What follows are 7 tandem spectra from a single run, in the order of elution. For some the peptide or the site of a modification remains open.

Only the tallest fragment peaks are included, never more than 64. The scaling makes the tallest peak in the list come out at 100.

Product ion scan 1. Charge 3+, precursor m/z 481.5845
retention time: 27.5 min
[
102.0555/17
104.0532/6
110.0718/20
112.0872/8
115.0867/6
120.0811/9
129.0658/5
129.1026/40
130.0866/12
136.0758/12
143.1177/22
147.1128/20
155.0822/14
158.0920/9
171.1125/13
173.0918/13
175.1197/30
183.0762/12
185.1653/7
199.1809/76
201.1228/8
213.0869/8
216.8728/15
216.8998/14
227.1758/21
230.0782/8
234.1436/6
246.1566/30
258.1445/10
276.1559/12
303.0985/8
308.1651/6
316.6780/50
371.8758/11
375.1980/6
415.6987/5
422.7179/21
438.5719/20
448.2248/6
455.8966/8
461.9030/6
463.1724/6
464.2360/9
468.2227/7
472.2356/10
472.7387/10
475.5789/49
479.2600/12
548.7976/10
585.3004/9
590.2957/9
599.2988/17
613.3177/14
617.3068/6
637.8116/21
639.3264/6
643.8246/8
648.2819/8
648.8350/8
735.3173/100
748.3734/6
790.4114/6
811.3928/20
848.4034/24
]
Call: EAERLPDRTEAR
Assignment confidence: 0.99
Next best: none close
Calculated monoisotopic mass: 1441.7274 Da
Precursor error: +3.0 ppm
Fragment matches:
102.0555,a1
112.0872,imm. R-NH3
158.0920,y1-NH3
173.0918,a2
175.1197,y1
183.0762,b2-H2O
246.1566,y2
308.1651,y5-NH3 2+
316.6780,y5 2+
371.8758,y9 3+
375.1980,y3
422.7179,y7 2+
438.5719,y11 3+
468.2227,b4-H2O
475.5789,p-H2O 3+
479.2600,y8 2+
548.7976,y9-NH3 2+
590.2957,b10-H2O 2+
599.2988,b10 2+
613.3177,y10-NH3 2+
648.8350,y11-NH3 2+
811.3928,b7

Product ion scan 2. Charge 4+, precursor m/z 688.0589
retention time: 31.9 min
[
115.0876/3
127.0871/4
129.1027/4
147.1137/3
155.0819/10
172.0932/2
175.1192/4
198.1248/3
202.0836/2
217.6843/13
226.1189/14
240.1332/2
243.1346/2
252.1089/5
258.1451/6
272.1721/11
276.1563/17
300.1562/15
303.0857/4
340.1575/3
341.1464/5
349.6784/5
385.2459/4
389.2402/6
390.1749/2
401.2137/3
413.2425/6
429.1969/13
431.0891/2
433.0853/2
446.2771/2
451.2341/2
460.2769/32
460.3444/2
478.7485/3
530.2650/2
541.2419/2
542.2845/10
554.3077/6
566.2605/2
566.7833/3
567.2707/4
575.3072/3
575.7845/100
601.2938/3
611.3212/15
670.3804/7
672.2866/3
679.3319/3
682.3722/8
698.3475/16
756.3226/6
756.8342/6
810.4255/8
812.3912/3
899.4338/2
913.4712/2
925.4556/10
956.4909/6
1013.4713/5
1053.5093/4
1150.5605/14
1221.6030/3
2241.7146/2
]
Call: NHSNSDNTETKDPAPQNSNPAEEPR
Assignment confidence: 0.90
Next best: none close
Calculated monoisotopic mass: 2748.1972 Da
Precursor error: +3.4 ppm
Fragment matches:
175.1192,y1
252.1089,b2
272.1721,y2
349.6784,y6 2+
401.2137,y3
530.2650,y4
601.2938,y5
672.2866,b12 2+
698.3475,y6
756.3226,b14 2+
812.3912,y7
899.4338,y8
1013.4713,y9

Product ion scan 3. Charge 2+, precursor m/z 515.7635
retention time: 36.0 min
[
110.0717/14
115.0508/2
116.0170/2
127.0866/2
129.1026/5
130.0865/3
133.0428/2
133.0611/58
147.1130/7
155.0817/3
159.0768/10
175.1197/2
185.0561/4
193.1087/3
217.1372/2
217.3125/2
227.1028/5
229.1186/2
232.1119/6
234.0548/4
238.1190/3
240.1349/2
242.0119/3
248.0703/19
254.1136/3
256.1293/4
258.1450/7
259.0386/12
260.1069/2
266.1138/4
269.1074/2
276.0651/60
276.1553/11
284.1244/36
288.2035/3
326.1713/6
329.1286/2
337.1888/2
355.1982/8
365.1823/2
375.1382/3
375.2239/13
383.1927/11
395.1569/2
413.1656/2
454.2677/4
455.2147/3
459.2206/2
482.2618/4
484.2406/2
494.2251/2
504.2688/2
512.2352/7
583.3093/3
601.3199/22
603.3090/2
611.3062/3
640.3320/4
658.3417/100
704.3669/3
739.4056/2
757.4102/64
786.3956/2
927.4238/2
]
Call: LQEGEEGIR
Assignment confidence: 0.65
Next best: something else, 0.35
Fragment matches:
175.1197,y1
288.2035,y2
459.2206,y8 2+
603.3090,y5
Apparently also in the isolation window: DC[Carbamidomethyl]VGPEVEK (2+), giving y1 147.1130, b2 276.0651, y2 276.1553, y3 375.2239, y4 504.2688, y5 601.3199, y6 658.3417, y7 757.4102

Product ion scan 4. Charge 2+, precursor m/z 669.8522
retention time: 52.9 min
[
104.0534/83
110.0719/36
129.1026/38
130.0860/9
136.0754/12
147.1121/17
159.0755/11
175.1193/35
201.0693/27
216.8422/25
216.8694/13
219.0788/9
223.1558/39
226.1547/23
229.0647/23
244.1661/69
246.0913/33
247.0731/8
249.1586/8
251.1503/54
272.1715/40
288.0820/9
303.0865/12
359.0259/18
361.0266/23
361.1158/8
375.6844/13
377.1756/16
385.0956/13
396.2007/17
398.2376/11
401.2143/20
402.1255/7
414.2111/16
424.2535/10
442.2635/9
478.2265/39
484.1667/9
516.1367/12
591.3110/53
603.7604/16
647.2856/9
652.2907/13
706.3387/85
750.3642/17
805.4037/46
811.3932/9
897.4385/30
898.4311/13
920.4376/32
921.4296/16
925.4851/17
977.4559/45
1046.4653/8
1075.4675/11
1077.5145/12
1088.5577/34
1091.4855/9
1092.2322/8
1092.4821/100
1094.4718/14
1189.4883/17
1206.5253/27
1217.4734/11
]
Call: HLYHQAFPTPK
Assignment confidence: 0.99
Next best: none close
Calculated monoisotopic mass: 1337.6881 Da
Precursor error: +1.3 ppm
Fragment matches:
110.0719,imm. H
129.1026,y1-H2O
130.0860,y1-NH3
136.0754,imm. Y
147.1121,y1
223.1558,a2
226.1547,y2-H2O
244.1661,y2
251.1503,b2
375.6844,b6 2+
396.2007,b3-H2O
414.2111,b3
424.2535,y4-H2O
442.2635,y4
750.3642,b6
897.4385,b7
925.4851,y8
977.4559,b8-NH3
1077.5145,b9-H2O
1088.5577,y9

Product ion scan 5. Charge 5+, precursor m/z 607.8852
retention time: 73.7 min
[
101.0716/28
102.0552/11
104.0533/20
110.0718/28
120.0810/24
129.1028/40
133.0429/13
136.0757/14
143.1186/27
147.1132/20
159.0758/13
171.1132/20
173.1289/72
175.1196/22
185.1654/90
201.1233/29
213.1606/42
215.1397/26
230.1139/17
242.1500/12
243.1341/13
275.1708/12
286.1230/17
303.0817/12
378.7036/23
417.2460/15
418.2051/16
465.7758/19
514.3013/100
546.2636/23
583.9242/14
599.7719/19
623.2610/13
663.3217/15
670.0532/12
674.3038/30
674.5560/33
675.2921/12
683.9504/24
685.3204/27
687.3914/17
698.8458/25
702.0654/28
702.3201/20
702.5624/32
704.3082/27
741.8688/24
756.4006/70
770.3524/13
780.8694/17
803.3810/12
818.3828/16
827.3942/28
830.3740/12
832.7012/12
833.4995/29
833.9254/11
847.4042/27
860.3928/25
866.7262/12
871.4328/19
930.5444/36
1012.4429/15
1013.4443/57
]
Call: VLEPTSTHESEHQSGAWC[Carbamidomethyl]KDPLQAGDR
Assignment confidence: 0.90
Next best: none close
Calculated monoisotopic mass: 3034.3839 Da
Precursor error: +1.9 ppm
Fragment matches:
101.0716,imm. Q
102.0552,imm. E
110.0718,imm. H
133.0429,imm. C(cam)
175.1196,y1
185.1654,a2
213.1606,b2
378.7036,y7 2+
418.2051,y4
546.2636,y5
674.3038,b12 2+
756.4006,y7
780.8694,y14 2+
832.7012,y22 3+
871.4328,y8
1012.4429,y18-H2O 2+

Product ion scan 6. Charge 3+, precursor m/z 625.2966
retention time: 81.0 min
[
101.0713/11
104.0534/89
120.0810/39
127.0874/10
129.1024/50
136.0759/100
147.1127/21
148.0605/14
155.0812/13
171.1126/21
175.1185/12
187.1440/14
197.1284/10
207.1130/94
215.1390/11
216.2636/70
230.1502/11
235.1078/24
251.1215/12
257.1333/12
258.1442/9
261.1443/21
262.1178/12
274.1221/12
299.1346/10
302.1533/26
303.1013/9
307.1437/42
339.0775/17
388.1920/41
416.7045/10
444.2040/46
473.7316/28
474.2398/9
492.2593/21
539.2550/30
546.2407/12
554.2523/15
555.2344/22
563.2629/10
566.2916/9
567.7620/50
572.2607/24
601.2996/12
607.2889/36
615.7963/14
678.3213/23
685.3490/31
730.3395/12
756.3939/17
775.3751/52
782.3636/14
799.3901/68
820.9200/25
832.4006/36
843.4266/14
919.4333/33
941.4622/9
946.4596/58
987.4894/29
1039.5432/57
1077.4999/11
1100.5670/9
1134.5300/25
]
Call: SGPGPGLGSGSTSGPADSVMR
Assignment confidence: 0.99
Next best: none close
Calculated monoisotopic mass: 1872.8636 Da
Precursor error: +2.3 ppm
Fragment matches:
104.0534,imm. M
175.1185,y1
258.1442,internal LGS
299.1346,b4
388.1920,y7 2+
416.7045,y8 2+
492.2593,y4
554.2523,y11 2+
566.2916,b7
607.2889,y5
678.3213,y6
775.3751,y7
832.4006,y8
919.4333,y9
Apparently also in the isolation window: LGMFNIQHC[Carbamidomethyl]K (2+), giving y1 147.1127, b2 171.1126, b3 302.1533, y2 307.1437, y3 444.2040, b5 563.2629, y4 572.2607, y5 685.3490, y6 799.3901, b8 941.4622, y7 946.4596, y8 1077.4999

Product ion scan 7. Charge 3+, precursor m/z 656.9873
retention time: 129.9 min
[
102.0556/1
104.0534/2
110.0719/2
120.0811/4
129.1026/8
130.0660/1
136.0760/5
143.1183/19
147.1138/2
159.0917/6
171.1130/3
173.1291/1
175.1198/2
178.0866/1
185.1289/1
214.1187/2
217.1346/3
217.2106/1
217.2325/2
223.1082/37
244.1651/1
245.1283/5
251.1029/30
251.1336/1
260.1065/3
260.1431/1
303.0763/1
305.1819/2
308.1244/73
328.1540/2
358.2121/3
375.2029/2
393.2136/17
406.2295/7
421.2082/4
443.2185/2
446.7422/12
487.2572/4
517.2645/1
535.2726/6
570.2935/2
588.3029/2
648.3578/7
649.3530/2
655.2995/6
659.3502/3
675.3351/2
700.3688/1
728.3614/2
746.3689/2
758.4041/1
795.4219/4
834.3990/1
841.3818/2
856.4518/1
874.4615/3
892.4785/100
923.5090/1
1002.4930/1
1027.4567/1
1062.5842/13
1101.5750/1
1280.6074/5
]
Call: AVMGAMKPGVWWPDMHR
Assignment confidence: 0.85
Next best: something else, 0.15
Calculated monoisotopic mass: 1967.9321 Da
Precursor error: +4.1 ppm
Fragment matches:
104.0534,imm. M
110.0719,imm. H
143.1183,a2
159.0917,imm. W
171.1130,b2
175.1198,y1
328.1540,y5 2+
443.2185,y3
655.2995,y5
834.3990,y14 2+
841.3818,y6
1027.4567,y7
1280.6074,y10
Apparently also in the isolation window: SYGIPFIETSAK (2+), giving y1 147.1138, b2 251.1029, y3 305.1819, b3 308.1244, y4 406.2295, b4 421.2082, y5 535.2726, y6 648.3578, y7 795.4219, y8 892.4785, y10 1062.5842

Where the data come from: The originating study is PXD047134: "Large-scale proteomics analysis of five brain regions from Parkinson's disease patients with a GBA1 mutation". Sample species: Homo sapiens. Sample conditions: material: brain tissue; clinical group: idiopathic Parkinson's disease. The protease here was trypsin. Acquisition: HCD on Q Exactive HF.